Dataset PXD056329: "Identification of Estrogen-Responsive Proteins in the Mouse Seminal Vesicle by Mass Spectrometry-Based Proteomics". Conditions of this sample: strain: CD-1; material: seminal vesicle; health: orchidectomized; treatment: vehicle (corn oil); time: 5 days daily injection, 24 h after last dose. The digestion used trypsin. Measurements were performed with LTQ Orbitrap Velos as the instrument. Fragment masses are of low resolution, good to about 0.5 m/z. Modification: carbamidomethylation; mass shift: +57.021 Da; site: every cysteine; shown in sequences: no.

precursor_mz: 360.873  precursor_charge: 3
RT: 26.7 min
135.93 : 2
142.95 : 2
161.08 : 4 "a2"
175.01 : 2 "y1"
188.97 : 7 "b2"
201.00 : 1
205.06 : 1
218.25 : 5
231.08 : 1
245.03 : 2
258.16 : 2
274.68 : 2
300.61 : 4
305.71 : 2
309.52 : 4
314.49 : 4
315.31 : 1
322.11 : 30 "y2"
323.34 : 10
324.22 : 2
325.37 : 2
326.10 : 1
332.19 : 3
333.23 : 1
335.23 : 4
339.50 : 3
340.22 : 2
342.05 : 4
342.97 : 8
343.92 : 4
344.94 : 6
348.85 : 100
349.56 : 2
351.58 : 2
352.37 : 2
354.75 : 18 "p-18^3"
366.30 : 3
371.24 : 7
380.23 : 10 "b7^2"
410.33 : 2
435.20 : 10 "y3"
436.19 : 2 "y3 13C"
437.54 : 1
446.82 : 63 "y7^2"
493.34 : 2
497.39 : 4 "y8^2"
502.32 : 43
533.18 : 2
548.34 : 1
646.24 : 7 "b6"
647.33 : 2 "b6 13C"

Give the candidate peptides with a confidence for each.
{"STTKDLLFR": "almost certain"}

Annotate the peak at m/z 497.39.
m/z 497.39: y8^2, the last 8 residues (TTKDLLFR), charge 2+.

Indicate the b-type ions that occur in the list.
b2, b6 and b7.